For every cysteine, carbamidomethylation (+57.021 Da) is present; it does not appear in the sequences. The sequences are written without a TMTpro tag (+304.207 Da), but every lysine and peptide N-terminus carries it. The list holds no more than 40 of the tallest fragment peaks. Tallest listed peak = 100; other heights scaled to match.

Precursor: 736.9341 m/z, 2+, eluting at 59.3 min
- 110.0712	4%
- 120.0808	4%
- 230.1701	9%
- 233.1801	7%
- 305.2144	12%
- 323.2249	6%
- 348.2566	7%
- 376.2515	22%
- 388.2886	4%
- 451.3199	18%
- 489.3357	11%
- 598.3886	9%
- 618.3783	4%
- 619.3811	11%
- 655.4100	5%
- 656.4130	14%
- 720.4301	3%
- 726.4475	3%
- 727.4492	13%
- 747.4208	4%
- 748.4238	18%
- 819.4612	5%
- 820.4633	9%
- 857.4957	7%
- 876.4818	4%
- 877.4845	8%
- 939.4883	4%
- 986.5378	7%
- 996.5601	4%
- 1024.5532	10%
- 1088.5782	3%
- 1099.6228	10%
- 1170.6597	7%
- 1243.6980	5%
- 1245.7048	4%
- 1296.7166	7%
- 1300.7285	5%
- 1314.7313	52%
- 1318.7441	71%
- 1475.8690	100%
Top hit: ALEEAGFK
Estimated confidence: very strong, 99%
Mods: only the fixed ones; Calculated mass: 1471.8532 Da; Source protein: Calpain-2 catalytic subunit (Capn2, Q07009); Residues: 630-637; Residues the ladder does not order: none
Fragment assignments:
mz,ion
451.32,y1
598.39,y2
655.41,y3
726.45,y4
376.25,b1
489.34,b2
618.38,b3
747.42,b4
348.26,a1
120.08,imm F
305.21,tag ion

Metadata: Species: Rattus norvegicus. Recorded for this sample: material: hippocampus; time: aged (70 weeks old at start); tmt mix: ethanol gavage and water gavage rats; fraction: 1. The enzyme used for digestion was trypsin. Acquisition instrument: Q Exactive HF.